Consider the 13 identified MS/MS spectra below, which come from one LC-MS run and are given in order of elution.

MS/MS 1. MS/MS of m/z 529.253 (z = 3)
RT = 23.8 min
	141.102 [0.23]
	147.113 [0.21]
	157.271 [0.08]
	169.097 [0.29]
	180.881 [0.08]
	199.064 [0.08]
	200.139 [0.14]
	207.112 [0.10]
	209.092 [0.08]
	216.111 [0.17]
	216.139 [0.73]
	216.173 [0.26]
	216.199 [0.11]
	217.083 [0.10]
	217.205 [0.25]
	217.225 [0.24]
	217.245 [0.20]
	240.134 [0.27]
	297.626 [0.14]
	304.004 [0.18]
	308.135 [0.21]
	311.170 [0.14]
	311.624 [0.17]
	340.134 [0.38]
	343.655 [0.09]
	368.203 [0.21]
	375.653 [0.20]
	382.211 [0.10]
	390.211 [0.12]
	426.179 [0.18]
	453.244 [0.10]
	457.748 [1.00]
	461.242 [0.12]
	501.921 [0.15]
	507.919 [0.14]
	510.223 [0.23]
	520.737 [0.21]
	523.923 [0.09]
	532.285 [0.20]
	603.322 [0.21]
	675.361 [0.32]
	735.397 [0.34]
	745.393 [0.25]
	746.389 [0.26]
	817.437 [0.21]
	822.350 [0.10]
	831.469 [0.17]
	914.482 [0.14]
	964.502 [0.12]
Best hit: HM[Oxidation]EAHGATPAFTTAK
Chance of being right: 90%
Mods: oxidation on M2 | Share of listed intensity explained: 24% | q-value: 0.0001 | Protein: Hydroxysteroid dehydrogenase-like protein 2 (hsdl2, Q6P5L8) | Observed mass: 1584.737 Da | Residues the ladder does not order: H1-H5, P9-A10, F11-A14
Fragment matches:
147.113 → y1
735.397 → y7
368.203 → y7^2
964.502 → y10
311.624 → b5^2
340.134 → b6^2
375.653 → b7^2
426.179 → b8^2
510.223 → b10^2
200.139 → y2-18
311.170 → y6-17^2
507.919 → prec-64^3

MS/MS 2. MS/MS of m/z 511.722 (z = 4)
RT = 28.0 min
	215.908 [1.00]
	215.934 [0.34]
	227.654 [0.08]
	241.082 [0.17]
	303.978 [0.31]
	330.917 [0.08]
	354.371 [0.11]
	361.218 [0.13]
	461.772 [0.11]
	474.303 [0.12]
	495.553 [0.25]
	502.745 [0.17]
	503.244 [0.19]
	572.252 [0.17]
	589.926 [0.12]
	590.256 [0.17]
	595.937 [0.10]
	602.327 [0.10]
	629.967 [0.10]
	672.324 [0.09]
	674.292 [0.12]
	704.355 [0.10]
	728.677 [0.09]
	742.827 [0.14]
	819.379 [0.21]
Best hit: EEATEHNYGGHDDDLSVR
Chance of being right: 90%
Mods: none | Share of listed intensity explained: 33% | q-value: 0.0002 | Protein: Ubiquitin carboxyl-terminal hydrolase 7 (usp7, A0A8M3B8A7) | Observed mass: 2042.859 Da | Residues the ladder does not order: T4-E5, N7-H11, S16-R18
Fragment matches:
361.218 → y3
474.303 → y4
704.355 → y6
819.379 → y7
674.292 → y12^2
742.827 → y13^2
495.553 → y13^3
572.252 → y15^3
595.937 → y16^3
241.082 → b2-18

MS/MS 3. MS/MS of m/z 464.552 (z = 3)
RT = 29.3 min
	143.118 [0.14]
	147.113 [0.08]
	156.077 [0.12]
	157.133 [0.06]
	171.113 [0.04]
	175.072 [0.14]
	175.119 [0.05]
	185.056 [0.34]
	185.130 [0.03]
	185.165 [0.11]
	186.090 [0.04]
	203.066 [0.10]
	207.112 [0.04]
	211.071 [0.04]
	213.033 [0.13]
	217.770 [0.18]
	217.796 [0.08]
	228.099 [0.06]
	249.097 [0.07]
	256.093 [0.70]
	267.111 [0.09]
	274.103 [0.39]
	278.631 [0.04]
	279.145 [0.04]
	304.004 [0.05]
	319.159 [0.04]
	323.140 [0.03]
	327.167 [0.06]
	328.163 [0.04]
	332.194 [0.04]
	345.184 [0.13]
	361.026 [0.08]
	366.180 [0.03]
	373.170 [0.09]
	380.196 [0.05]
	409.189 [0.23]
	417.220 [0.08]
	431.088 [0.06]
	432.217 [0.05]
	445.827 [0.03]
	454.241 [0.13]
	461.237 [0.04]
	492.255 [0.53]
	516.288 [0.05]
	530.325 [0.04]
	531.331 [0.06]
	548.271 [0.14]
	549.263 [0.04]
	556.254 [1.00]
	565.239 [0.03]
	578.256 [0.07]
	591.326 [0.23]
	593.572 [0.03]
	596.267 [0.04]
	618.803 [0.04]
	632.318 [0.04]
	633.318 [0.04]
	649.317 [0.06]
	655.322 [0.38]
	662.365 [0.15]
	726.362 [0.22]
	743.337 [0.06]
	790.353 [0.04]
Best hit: EHISEFTSEANK
Chance of being right: 90%
Mods: none | Share of listed intensity explained: 10% | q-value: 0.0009 | Protein: 2',3'-cyclic-nucleotide 3'-phosphodiesterase (cnp, A0AC58J1L0) | Observed mass: 1390.634 Da | Residues the ladder does not order: E1-H2, S4-E5, A10-N11
Fragment matches:
147.113 → y1
332.194 → y3
461.237 → y4
548.271 → y5
649.317 → y6
267.111 → b2
380.196 → b3
596.267 → b5
743.337 → b6
249.097 → b2-18
578.256 → b5-18
Another precursor seems to contribute: DSAVFSM[Oxidation]R/2 at m/z 464.71, with y1 175.119, b2 203.066, b3 274.103, b4 373.170, y3 409.189, y4 556.254, y5 655.322, y6 726.362

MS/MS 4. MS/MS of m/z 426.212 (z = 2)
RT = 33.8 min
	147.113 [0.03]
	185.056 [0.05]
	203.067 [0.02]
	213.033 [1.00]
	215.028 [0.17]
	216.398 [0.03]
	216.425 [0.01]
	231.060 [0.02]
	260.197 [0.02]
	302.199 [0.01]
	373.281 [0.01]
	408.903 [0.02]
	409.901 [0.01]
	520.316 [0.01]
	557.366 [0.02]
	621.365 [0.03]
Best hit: DDTM[Oxidation]LLK
Chance of being right: 90%
Mods: oxidation on M4 | Share of listed intensity explained: 11% | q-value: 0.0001 | Protein: 60 kDa heat shock protein, mitochondrial (hspd1, Q803B0) | Observed mass: 850.409 Da | Residues the ladder does not order: none
Fragment matches:
147.113 → y1
260.197 → y2
373.281 → y3
520.316 → y4
621.365 → y5
231.060 → b2
557.366 → y5-64
203.067 → a2

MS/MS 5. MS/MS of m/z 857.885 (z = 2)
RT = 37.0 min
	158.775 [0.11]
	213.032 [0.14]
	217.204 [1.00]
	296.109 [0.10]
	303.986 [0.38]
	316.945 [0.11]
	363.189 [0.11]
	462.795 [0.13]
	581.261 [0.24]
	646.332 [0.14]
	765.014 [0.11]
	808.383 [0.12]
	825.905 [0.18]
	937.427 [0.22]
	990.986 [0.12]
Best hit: SNTGSAM[Oxidation]LEQVAM[Oxidation]TDK
Chance of being right: 90%
Mods: oxidation on M7 and oxidation on M13 | Share of listed intensity explained: 21% | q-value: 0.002 | Protein: Synapsin-1 (syn2b, A0A0R4IJU5) | Observed mass: 1713.755 Da | Residues the ladder does not order: S1-L8, Q10-V11, A12-M13, T14-K16
Fragment matches:
363.189 → y3
581.261 → y5
808.383 → y7
937.427 → y8

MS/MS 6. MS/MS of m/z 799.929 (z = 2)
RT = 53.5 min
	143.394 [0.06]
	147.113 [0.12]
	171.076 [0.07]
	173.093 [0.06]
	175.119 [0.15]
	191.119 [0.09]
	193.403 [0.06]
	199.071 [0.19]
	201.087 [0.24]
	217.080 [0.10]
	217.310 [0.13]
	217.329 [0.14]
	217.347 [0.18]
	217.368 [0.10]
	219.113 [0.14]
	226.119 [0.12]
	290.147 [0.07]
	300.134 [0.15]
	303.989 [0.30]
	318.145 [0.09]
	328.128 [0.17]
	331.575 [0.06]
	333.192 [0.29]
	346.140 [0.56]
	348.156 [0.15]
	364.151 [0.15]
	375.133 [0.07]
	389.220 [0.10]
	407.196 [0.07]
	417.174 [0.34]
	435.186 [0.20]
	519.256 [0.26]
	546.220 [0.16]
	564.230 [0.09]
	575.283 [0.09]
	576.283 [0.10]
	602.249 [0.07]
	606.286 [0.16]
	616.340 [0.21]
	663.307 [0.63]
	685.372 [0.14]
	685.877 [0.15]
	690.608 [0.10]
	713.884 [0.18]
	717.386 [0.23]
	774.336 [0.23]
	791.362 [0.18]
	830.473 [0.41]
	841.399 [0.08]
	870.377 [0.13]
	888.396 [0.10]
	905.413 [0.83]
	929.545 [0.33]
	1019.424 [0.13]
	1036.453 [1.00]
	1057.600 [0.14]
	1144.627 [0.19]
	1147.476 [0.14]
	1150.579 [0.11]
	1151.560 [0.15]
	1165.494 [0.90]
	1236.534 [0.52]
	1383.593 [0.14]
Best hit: TAGPQSQVLTGAVVDR
Chance of being right: 99%
Mods: none | Share of listed intensity explained: 18% | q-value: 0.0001 | Protein: Alpha-adducin (add1, A0A8M9PQG8) | Observed mass: 1597.843 Da | Residues the ladder does not order: T1-A2, P4-Q5, G11-V13
Fragment matches:
175.119 → y1
290.147 → y2
389.220 → y3
616.340 → y6
717.386 → y7
830.473 → y8
929.545 → y9
1057.600 → y10
1144.627 → y11
685.372 → y13^2
713.884 → y14^2
173.093 → b2
685.877 → y13^2 13C
Another precursor seems to contribute: ESFAEMNQGSGEWK/2 at m/z 800.34, with y1 147.113, b2 217.080, y2 333.192, b3 364.151, b4 435.186, y4 519.256, b5 564.230, y5 606.286, y6 663.307, y8 905.413, y9 1036.453, y10 1165.494, y11 1236.534, y12 1383.593

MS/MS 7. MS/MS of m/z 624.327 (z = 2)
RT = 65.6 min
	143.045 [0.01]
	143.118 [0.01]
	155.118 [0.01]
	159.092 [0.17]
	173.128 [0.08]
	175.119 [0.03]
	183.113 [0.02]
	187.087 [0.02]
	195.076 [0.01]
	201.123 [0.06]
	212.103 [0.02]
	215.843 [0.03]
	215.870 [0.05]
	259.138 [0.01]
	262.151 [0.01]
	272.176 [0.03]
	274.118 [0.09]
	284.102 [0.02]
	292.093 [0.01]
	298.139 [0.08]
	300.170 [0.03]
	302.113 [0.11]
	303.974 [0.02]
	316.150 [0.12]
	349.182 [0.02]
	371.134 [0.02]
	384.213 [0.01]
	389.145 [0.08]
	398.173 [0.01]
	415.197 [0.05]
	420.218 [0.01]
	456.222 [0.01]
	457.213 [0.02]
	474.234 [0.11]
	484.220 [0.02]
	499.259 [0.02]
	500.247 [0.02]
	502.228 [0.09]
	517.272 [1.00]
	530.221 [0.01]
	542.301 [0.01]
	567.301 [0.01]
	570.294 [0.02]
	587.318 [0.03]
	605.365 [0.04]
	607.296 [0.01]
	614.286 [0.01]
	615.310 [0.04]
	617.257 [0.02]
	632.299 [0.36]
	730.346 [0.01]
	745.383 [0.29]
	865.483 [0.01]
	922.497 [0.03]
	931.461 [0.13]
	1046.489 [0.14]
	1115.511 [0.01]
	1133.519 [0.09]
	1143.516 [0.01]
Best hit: NPNGPYPFTLK
Chance of being right: 90%
Mods: none | Share of listed intensity explained: 4% | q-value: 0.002 | Protein: Heterogeneous nuclear ribonucleoprotein L2 (hnrnpl2, A8KC22) | Observed mass: 1246.639 Da | Residues the ladder does not order: P5-Y6, P7-K11
Fragment matches:
605.365 → y5
865.483 → y7
922.497 → y8
567.301 → y10^2
212.103 → b2
195.076 → b2-17
615.310 → prec-18^2

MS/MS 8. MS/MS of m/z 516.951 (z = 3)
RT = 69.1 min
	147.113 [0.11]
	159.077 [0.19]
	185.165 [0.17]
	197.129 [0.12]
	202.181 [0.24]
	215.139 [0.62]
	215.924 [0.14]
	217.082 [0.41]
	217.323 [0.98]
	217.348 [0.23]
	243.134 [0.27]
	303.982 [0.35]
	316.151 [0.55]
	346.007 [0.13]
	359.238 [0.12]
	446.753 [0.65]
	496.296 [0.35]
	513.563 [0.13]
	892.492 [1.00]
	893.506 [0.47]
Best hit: LESEVVPALDHALR
Chance of being right: 90%
Mods: none | Share of listed intensity explained: 57% | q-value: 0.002 | Protein: Prominin 1 b isoform X1 (prom1b, A0AC58H1V2) | Observed mass: 1547.831 Da | Residues the ladder does not order: L1-E2, S3-V6, P7-D10, A12-R14
Fragment matches:
359.238 → y3
496.296 → y4
892.492 → y8
446.753 → y8^2
243.134 → b2
215.139 → a2
197.129 → internal-VP
217.082 → internal-ES
316.151 → internal-SEV

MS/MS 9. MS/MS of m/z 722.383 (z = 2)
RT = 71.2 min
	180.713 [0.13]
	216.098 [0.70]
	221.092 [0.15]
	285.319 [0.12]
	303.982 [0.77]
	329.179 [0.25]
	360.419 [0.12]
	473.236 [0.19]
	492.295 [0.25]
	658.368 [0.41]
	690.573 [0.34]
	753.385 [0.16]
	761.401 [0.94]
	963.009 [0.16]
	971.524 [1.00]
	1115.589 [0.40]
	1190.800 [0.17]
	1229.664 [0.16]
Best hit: SQLGSPIPGDVAFR
Chance of being right: 90%
Mods: none | Share of listed intensity explained: 58% | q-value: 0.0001 | Protein: Acyl-coenzyme A diphosphatase NUDT19 isoform X1 (nudt19, A0AC58G0J5) | Observed mass: 1442.751 Da | Residues the ladder does not order: S1-Q2, G4-S5, P6-I7, P8-D10, V11-R14
Fragment matches:
492.295 → y4
761.401 → y7
971.524 → y9
1115.589 → y11
216.098 → b2
329.179 → b3
473.236 → b5

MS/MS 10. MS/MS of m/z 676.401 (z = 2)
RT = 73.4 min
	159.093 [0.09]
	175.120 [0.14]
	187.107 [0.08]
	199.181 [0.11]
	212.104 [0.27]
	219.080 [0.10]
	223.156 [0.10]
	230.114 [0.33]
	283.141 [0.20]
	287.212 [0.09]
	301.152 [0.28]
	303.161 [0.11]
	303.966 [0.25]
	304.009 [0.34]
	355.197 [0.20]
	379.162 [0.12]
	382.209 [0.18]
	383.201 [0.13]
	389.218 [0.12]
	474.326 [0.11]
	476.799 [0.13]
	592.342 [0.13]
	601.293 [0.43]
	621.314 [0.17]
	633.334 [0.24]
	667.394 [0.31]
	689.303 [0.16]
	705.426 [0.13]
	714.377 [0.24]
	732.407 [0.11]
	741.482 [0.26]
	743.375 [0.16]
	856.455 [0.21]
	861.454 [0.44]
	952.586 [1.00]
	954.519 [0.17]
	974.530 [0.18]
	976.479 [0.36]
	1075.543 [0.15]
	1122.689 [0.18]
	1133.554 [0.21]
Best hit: QTAVPNPAVLITK
Chance of being right: 90%
Mods: none | Share of listed intensity explained: 46% | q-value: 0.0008 | Protein: NADH dehydrogenase [ubiquinone] 1 beta subcomplex subunit 10 (ndufb10, Q6PC16) | Observed mass: 1350.787 Da | Residues the ladder does not order: Q1-T2, P5-N6, P7-V9, L10-K13
Fragment matches:
474.326 → y4
741.482 → y7
952.586 → y9
476.799 → y9^2
1122.689 → y11
230.114 → b2
301.152 → b3
212.104 → b2-18
283.141 → b3-18
382.209 → b4-18
861.454 → b9-17
974.530 → b10-17
667.394 → prec-18^2
592.342 → internal-PNPAVL

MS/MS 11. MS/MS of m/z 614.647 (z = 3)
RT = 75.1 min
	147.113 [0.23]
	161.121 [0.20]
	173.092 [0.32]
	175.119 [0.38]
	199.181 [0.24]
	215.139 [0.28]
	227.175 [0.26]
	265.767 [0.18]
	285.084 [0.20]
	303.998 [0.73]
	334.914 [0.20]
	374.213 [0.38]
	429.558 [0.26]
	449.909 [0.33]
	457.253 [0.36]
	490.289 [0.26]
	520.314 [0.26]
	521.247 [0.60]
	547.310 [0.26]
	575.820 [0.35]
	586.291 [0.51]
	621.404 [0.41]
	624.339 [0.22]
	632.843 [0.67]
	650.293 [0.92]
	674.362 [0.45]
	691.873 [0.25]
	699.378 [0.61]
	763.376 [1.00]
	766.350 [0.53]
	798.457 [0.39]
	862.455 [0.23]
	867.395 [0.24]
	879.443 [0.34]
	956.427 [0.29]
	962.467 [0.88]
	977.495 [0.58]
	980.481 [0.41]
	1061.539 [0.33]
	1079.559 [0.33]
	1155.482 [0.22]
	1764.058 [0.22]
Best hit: LDTHPAMITVLEM[Oxidation]GAAR
Chance of being right: 99%
Mods: oxidation on M13 | Share of listed intensity explained: 48% | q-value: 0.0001 | Protein: Heat shock protein 75 kDa, mitochondrial (trap1, A0A2R8RKV0) | Observed mass: 1840.919 Da | Residues the ladder does not order: L1-M7, G14-A16
Fragment matches:
175.119 → y1
374.213 → y4
521.247 → y5
650.293 → y6
763.376 → y7
862.455 → y8
766.350 → b7
879.443 → b8
980.481 → b9
1079.559 → b10
457.253 → y5-64
586.291 → y6-64
699.378 → y7-64
962.467 → b9-18
1061.539 → b10-18

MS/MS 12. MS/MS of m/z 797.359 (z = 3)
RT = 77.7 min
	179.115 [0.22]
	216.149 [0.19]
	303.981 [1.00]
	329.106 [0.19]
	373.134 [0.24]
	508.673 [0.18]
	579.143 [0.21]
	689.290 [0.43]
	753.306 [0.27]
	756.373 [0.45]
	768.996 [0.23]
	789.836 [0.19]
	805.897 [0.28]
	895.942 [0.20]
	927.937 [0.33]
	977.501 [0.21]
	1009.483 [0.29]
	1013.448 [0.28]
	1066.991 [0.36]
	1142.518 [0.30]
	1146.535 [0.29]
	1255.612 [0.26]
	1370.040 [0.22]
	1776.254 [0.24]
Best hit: AGEDYDEVAGKLEFLNDETM[Oxidation]K
Chance of being right: 90%
Mods: oxidation on M20 | Share of listed intensity explained: 46% | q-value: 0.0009 | Protein: Solute carrier family 8 member 4a isoform X1 (slc8a4a, A0A8M3B4U8) | Observed mass: 2389.055 Da | Residues the ladder does not order: A1-E3, D6-E7, A9-K11, F14-L15, N16-K21
Fragment matches:
753.306 → y6
1013.448 → y8
1142.518 → y9
1255.612 → y10
756.373 → y13^2
805.897 → y14^2
927.937 → y16^2
1009.483 → y17^2
1066.991 → y18^2
373.134 → b4
895.942 → y16-64^2

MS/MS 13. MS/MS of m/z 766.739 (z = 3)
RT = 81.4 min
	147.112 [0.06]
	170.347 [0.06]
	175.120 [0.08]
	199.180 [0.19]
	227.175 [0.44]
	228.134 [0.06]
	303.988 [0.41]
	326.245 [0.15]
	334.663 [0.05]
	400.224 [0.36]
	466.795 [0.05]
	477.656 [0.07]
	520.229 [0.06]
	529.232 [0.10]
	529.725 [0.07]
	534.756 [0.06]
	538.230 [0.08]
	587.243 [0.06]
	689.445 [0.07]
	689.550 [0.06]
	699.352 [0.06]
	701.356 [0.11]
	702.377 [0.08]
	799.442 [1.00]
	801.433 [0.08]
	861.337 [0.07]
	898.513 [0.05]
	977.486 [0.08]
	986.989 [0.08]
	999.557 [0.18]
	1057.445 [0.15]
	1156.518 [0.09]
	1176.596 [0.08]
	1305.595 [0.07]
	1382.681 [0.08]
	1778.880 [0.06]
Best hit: IIVPPESDSM[Oxidation]TLTVPGANLTAR
Chance of being right: 90%
Mods: oxidation on M10 | Share of listed intensity explained: 57% | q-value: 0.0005 | Protein: Uncharacterized protein cngb1a isoform X1 (cngb1a, A0A8M3AS70) | Observed mass: 2297.195 Da | Residues the ladder does not order: E6-L12, P15-A21
Fragment matches:
175.120 → y1
799.442 → y8
400.224 → y8^2
898.513 → y9
999.557 → y10
1778.880 → y17
986.989 → y19^2
227.175 → b2
326.245 → b3
1382.681 → b13-18
199.180 → a2
228.134 → internal-NL

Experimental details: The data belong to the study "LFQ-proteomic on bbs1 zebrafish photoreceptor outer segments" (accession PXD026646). The origin of the sample is Danio rerio. Conditions of this sample: material: photoreceptor outer segments (retina); genotype: bbs1 knockout; time: adult, 5 months; extract: sucrose gradient enriched outer segments. Cleaved with trypsin. Acquired on Q Exactive HF with HCD.